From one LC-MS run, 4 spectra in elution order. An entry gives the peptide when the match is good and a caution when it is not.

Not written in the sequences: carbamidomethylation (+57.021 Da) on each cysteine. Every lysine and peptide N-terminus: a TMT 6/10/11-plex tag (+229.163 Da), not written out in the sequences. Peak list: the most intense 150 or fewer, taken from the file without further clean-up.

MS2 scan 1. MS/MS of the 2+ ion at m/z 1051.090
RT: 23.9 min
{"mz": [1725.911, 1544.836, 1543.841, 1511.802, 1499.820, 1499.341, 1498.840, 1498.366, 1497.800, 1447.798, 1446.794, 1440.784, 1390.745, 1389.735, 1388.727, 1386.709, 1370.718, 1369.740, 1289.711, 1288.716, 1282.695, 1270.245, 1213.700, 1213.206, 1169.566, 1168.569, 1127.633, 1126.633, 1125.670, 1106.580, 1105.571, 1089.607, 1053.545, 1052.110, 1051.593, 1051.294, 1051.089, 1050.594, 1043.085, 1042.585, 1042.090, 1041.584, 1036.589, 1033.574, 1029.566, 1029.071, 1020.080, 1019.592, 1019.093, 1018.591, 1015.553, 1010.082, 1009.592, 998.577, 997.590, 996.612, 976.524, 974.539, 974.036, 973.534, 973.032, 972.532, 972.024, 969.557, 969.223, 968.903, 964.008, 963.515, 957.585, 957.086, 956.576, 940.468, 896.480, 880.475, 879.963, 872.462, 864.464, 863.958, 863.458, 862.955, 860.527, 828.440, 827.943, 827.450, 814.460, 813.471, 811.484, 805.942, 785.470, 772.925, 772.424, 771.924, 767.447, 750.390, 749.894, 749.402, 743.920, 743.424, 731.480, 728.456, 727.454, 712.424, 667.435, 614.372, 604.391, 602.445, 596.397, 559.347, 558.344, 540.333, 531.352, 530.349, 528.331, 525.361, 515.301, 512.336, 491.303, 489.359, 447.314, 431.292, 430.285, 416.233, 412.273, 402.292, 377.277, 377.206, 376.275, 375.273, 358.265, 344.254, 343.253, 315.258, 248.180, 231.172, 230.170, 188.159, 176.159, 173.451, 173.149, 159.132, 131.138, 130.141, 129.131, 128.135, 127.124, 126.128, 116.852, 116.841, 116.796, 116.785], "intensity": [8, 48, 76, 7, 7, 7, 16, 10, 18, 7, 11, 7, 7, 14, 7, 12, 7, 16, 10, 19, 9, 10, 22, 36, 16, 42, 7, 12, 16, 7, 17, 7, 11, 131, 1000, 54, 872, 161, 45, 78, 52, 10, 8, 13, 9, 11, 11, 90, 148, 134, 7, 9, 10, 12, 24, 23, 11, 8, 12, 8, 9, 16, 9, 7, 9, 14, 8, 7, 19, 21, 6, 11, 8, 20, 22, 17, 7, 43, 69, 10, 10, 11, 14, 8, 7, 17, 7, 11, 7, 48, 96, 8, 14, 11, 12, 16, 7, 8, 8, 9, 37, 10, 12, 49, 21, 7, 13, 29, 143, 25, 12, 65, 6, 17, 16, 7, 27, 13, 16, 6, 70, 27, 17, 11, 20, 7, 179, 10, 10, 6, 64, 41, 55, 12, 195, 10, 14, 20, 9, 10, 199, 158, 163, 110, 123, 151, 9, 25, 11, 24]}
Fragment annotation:
  126.128 reporter
  127.124 reporter
  128.135 reporter
  129.131 reporter
  130.141 reporter
  131.138 reporter
  230.170 intact tag
  231.172 intact tag iso1
  358.265 y1-H2O
  376.275 y1
  377.206 b1
  377.277 y1 iso1
  412.273 b2-CH4SO
  489.359 y2
  525.361 b3-CH4SO
  596.397 b4-CH4SO
  602.445 y3
  667.435 b5-CH4SO
  731.480 y4
  811.484 b7-CH4SO
  860.527 y5
  862.955 b14++
  863.458 b14++ iso1
  863.958 b14++ iso2
  864.464 b14++ iso3
  997.590 y6
  1018.591 precursor-CH4SO++
  1019.093 precursor-CH4SO++ iso1
  1019.592 precursor-CH4SO++ iso2
  1041.584 precursor-H2O++
  1042.090 precursor-NH3++
  1042.585 precursor-NH3++ iso1
  1043.085 precursor-NH3++ iso2
  1050.594 precursor++
  1051.089 precursor++ iso1
  1051.593 precursor++ iso2
  1126.633 y7
  1127.633 y7 iso1
  1282.695 y9
  1369.740 y10
  1440.784 y11
  1511.802 y12
Best hit: M[+15.9949]VLAASGVEHEELLK isolated at M+1, probability 90%
Neutral mass: 2100.165 Da (M+1 peak)

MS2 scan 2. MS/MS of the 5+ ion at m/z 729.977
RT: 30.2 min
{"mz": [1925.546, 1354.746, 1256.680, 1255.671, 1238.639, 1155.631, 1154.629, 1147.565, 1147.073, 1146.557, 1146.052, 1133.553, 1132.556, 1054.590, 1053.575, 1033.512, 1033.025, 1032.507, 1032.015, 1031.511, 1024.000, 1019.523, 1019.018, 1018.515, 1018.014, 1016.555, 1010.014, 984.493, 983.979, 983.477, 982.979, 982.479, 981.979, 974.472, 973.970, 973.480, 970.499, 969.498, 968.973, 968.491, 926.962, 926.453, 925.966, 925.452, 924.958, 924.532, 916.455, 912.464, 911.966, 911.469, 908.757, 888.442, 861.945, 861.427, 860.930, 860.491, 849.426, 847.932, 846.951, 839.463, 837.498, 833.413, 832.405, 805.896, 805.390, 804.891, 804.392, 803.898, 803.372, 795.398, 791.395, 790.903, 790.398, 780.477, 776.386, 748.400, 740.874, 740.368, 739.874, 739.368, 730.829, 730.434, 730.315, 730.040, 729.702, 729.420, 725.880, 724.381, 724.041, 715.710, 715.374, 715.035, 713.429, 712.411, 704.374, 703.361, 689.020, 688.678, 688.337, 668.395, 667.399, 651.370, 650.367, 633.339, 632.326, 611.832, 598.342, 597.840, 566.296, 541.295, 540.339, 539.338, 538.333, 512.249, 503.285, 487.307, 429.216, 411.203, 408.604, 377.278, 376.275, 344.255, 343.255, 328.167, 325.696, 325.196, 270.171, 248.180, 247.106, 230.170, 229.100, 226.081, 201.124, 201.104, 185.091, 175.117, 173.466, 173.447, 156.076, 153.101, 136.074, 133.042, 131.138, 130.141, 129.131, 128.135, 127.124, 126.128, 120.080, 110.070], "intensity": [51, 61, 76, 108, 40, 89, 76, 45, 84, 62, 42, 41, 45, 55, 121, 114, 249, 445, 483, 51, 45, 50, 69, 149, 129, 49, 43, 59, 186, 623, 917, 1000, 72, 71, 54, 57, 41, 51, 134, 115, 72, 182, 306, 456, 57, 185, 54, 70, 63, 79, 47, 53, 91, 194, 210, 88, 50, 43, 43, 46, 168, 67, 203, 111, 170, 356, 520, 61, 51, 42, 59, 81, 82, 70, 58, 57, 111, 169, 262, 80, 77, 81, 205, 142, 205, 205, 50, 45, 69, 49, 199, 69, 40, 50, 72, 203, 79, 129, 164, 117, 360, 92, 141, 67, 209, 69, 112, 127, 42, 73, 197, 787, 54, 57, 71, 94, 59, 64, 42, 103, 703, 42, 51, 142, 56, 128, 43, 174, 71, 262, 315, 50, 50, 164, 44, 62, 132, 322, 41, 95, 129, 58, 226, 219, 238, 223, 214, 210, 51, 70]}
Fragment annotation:
  126.128 reporter
  127.124 reporter
  128.135 reporter
  129.131 reporter
  130.141 reporter
  131.138 reporter
  133.042 immonium C(cam)
  136.074 immonium Y
  201.104 int. PM-CO
  201.124 int. VT
  229.100 int. PM
  230.170 intact tag
  270.171 y2++
  328.167 int. VPM
  343.255 b1
  376.275 y1
  377.278 y1 iso1
  429.216 int. PMVT
  487.307 int. EK
  503.285 b2
  539.338 y2
  540.339 y2 iso1
  632.326 b3
  650.367 y3-NH3
  651.370 y3-NH3 iso1
  667.399 y3
  703.361 b4
  739.874 b8++
  780.477 y4
  795.398 b9-H2O++
  804.392 b9++
  804.891 b9++ iso1
  805.390 b9++ iso2
  805.896 b9++ iso3
  832.405 b5
  833.413 b5 iso1
  837.498 y5
  860.930 b10++
  861.427 b10++ iso1
  911.966 precursor++++
  916.455 b11-H2O++
  924.532 y6
  925.452 b11++
  973.480 b12-H2O++
  973.970 b12-NH3++
  974.472 b12-NH3++ iso1
  982.479 b12++
  982.979 b12++ iso1
  983.477 b12++ iso2
  983.979 b12++ iso3
  1032.015 b13++
  1053.575 y7
  1146.052 b15++
  1146.557 b15++ iso1
  1154.629 y8
  1155.631 y8 iso1
  1238.639 y9-NH3
  1255.671 y9
  1256.680 y9 iso1
  1354.746 y10
Best hit: LCEAECEKELENVPMVTTESGLQYK isolated at M+1, probability 99%
Neutral mass: 3644.849 Da (M+1 peak)

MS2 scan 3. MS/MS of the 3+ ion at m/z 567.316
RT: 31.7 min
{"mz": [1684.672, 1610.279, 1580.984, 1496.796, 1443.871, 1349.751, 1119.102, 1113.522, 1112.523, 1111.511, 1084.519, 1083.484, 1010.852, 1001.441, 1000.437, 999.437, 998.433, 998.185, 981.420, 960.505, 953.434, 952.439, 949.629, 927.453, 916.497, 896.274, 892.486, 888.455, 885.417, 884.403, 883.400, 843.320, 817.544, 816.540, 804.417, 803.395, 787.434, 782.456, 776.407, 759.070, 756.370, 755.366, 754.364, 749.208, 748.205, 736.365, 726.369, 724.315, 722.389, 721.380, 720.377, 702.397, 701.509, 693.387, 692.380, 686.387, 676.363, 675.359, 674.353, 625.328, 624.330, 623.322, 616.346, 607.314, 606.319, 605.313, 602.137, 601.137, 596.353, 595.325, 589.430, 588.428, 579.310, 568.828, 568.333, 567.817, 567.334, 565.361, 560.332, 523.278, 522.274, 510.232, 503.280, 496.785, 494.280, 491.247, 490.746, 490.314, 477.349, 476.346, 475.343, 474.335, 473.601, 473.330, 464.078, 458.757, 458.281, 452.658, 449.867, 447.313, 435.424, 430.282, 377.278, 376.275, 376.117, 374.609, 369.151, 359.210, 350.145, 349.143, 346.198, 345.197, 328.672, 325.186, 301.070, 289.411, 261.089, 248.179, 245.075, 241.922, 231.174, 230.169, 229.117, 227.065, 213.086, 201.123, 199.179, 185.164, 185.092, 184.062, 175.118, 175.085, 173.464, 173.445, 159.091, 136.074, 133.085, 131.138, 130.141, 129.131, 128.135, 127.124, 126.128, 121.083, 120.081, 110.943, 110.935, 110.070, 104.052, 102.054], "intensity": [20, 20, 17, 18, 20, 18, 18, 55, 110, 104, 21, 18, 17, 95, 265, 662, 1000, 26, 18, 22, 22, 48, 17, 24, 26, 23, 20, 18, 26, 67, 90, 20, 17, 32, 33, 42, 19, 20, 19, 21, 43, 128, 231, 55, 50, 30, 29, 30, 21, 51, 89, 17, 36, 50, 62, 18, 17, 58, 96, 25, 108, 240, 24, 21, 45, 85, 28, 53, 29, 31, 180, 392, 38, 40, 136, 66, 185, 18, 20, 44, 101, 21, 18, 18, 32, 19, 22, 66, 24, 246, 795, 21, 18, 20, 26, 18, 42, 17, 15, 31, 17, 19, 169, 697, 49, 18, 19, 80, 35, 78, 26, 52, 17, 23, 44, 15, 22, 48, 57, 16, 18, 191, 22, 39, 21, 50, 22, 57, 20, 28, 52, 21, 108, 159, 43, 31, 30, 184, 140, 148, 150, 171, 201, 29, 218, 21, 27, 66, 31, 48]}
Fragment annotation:
  102.054 immonium E
  104.052 immonium M
  126.128 reporter
  127.124 reporter
  128.135 reporter
  129.131 reporter
  130.141 reporter
  131.138 reporter
  136.074 immonium Y
  201.123 int. DI-CO
  227.065 int. ED-H2O
  229.117 int. DI
  230.169 intact tag
  231.174 intact tag iso1
  245.075 int. ED
  261.089 int. ME
  359.210 b1
  376.117 int. MED
  376.275 y1
  377.278 y1 iso1
  475.343 y2
  476.346 y2 iso1
  477.349 y2 iso2
  494.280 a2
  522.274 b2
  523.278 b2 iso1
  588.428 y3
  589.430 y3 iso1
  595.325 a3
  605.313 b3-H2O
  606.319 b3-H2O iso1
  623.322 b3
  624.330 b3 iso1
  625.328 b3 iso2
  701.509 y4
  726.369 a4
  754.364 b4
  755.366 b4 iso1
  756.370 b4 iso2
  816.540 y5
  817.544 y5 iso1
  883.400 b5
  884.403 b5 iso1
  998.433 b6
  999.437 b6 iso1
  1000.437 b6 iso2
  1001.441 b6 iso3
  1111.511 b7
  1112.523 b7 iso1
  1113.522 b7 iso2
Best hit: EYTMEDILVK isolated at M+1, probability 99%
Neutral mass: 1698.926 Da (M+1 peak)

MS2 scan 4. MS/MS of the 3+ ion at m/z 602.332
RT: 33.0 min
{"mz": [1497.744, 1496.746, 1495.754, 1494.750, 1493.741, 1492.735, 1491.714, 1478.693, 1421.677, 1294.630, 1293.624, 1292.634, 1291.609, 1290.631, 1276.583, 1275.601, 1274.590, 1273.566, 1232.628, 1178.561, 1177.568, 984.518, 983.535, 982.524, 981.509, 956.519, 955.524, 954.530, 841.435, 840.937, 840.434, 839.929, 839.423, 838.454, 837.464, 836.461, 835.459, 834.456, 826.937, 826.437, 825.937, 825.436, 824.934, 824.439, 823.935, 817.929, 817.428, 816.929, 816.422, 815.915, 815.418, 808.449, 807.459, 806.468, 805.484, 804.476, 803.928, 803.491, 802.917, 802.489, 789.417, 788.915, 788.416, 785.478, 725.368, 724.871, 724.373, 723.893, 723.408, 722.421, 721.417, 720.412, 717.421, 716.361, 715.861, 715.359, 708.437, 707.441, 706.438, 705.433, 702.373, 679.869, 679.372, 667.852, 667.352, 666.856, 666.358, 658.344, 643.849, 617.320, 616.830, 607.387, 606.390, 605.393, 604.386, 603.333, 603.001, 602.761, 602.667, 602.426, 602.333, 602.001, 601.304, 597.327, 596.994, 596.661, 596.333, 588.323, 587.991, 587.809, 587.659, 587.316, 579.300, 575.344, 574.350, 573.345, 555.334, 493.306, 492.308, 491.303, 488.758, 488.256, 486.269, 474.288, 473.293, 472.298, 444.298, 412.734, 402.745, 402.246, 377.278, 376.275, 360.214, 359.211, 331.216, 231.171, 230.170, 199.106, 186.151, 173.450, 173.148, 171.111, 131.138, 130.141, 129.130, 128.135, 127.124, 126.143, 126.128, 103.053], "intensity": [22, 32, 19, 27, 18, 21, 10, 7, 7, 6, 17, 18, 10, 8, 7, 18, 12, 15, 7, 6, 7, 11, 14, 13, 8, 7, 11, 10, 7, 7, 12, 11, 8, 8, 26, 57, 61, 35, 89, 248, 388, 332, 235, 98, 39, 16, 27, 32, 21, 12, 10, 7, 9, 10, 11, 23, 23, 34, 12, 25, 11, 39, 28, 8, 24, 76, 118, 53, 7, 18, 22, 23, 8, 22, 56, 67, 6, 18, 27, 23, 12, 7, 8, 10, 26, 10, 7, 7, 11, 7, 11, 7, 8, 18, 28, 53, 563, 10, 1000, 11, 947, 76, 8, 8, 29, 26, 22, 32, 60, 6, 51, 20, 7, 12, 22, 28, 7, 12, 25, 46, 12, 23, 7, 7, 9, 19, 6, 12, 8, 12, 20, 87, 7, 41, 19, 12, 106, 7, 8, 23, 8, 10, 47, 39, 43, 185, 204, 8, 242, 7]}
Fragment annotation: nothing assigned
Best hit: no confident match
Neutral mass: 1803.974 Da

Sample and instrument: Sample source (organism): Arabidopsis thaliana. Recorded for this sample: material: seedling. The proteins underwent trypsin digestion. Instrument: Q Exactive; fragmentation: HCD.